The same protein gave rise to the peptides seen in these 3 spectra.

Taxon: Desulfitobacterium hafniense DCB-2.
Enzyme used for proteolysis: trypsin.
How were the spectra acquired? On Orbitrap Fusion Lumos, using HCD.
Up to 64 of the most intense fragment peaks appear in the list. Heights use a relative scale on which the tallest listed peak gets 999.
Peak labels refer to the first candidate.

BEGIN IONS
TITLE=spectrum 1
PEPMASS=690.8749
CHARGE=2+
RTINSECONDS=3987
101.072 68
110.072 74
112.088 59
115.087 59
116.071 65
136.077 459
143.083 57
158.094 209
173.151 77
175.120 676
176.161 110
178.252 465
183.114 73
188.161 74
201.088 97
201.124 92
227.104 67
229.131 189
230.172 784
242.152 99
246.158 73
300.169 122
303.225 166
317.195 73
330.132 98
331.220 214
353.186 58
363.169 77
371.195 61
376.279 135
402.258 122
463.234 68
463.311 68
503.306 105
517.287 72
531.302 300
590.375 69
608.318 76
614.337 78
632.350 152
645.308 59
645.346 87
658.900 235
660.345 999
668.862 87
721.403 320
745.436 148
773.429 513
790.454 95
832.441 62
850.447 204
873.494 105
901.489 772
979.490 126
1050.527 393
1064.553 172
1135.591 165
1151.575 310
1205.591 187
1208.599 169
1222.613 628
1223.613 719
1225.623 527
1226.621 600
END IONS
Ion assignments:
175.120 → y1 +R
246.158 → y2 +A
317.195 → y3 +A
608.318 → y5 +QY
721.403 → y6 +L
850.447 → y7 +E
979.490 → y8 +Q[+0.9840]
1050.527 → y9 +A
331.220 → b1 +[+229.1629]-T
402.258 → b2 +A
531.302 → b3 +Q[+0.9840]
660.345 → b4 +E
773.429 → b5 +L
901.489 → b6 +Q
1064.553 → b7 +Y
1135.591 → b8 +A
158.094 → y1-NH3
229.131 → y2-NH3
300.169 → y3-NH3
463.234 → y4-NH3
832.441 → y7-H2O
303.225 → a1
503.306 → a3
632.350 → a4
745.436 → a5
873.494 → a6
115.087 → AA-CO internal
143.083 → AA internal
201.088 → AQ[+0.9840] internal
242.152 → LQ internal
330.132 → AQ[+0.9840]E internal
353.186 → ELQ-H2O internal
363.169 → QYA internal
371.195 → ELQ internal
101.072 → imm(Q)
112.088 → imm(R-NH3)
136.077 → imm(Y)
230.172 → cleaved tag
Top candidate: [+229.1629]-TAQ[+0.9840]ELQYAAR (confidence 0.99)

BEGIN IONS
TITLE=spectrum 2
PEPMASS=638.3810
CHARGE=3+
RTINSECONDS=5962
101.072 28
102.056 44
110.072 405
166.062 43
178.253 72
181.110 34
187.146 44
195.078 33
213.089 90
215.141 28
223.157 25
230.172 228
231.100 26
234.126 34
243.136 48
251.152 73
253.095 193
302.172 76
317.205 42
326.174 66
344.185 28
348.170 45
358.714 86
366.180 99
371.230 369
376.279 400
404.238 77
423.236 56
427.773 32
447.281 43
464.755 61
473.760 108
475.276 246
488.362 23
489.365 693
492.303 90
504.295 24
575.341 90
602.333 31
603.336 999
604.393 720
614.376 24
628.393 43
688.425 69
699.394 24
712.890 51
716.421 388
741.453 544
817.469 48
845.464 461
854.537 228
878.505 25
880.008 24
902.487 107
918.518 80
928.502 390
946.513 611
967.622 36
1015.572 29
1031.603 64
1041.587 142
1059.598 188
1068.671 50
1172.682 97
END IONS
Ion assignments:
376.279 → y1 +K[+229.1629]
489.365 → y2 +I
604.393 → y3 +D
741.453 → y4 +H
371.230 → y4^2
854.537 → y5 +I
427.773 → y5^2
967.622 → y6 +I
1068.671 → y7 +T
317.205 → b1 +[+229.1629]-S
404.238 → b2 +S
475.276 → b3 +A
603.336 → b4 +Q
716.421 → b5 +I
845.464 → b6 +E
946.513 → b7 +T
1059.598 → b8 +I
1172.682 → b9 +I
712.890 → b11^2 +HD
699.394 → b5-NH3
928.502 → b7-H2O
1041.587 → b8-H2O
447.281 → a3
575.341 → a4
688.425 → a5
817.469 → a6
918.518 → a7
1031.603 → a8
187.146 → TI-CO internal
213.089 → ET-H2O internal
215.141 → TI internal
223.157 → IH-CO internal
231.100 → ET internal
243.136 → IE internal
251.152 → IH internal
253.095 → HD internal
326.174 → IET-H2O internal
344.185 → IET internal
366.180 → IHD internal
101.072 → imm(Q)
102.056 → imm(E)
110.072 → imm(H)
230.172 → cleaved tag
Top candidate: [+229.1629]-SSAQIETIIHDIK[+229.1629] (confidence 0.99)

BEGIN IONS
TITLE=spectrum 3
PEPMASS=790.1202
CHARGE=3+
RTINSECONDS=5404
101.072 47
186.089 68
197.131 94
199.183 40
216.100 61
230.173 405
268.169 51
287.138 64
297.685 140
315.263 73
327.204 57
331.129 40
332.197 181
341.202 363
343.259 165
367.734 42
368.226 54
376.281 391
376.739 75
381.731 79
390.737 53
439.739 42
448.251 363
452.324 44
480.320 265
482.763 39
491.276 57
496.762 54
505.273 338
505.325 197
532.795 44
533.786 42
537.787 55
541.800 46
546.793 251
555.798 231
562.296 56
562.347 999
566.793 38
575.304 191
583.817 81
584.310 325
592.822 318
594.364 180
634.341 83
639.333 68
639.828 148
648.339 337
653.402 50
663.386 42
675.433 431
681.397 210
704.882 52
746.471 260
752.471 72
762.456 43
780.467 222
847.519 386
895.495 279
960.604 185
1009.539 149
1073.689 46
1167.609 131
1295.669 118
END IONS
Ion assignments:
376.281 → y1 +K[+229.1629]
505.325 → y2 +E
562.347 → y3 +G
675.433 → y4 +L
746.471 → y5 +A
847.519 → y6 +T
960.604 → y7 +I
1073.689 → y8 +I
343.259 → b1 +[+229.1629]-I
480.320 → b2 +H
594.364 → b3 +N
297.685 → b3^2
681.397 → b4 +S
341.202 → b4^2
780.467 → b5 +V
390.737 → b5^2
895.495 → b6 +D
448.251 → b6^2
1009.539 → b7 +N
505.273 → b7^2
555.798 → b8^2 +T
1167.609 → b9 +G
584.310 → b9^2
1295.669 → b10 +Q
648.339 → b10^2
704.882 → b11^2 +I
663.386 → b4-H2O
332.197 → b4-H2O^2
762.456 → b5-H2O
381.731 → b5-H2O^2
439.739 → b6-NH3^2
496.762 → b7-NH3^2
546.793 → b8-H2O^2
575.304 → b9-H2O^2
639.333 → b10-H2O^2
639.828 → b10-NH3^2
315.263 → a1
452.324 → a2
653.402 → a4
752.471 → a5
186.089 → GQ internal
216.100 → NT internal
287.138 → TGQ internal
331.129 → DNT internal
101.072 → imm(Q)
230.173 → cleaved tag
Top candidate: [+229.1629]-IHNSVDNTGQIITALGEK[+229.1629] (confidence 0.99)

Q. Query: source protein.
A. Methyl-accepting chemotaxis sensory transducer (Dhaf_4362, B8FVG5).

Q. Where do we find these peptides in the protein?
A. IHNSVDNTGQIITALGEK (239-256), SSAQIETIIHDIK (312-324), TAQELQYAAR (431-440).

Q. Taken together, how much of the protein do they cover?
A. Residues covered: 41; residues in the protein: 445; coverage: 9%.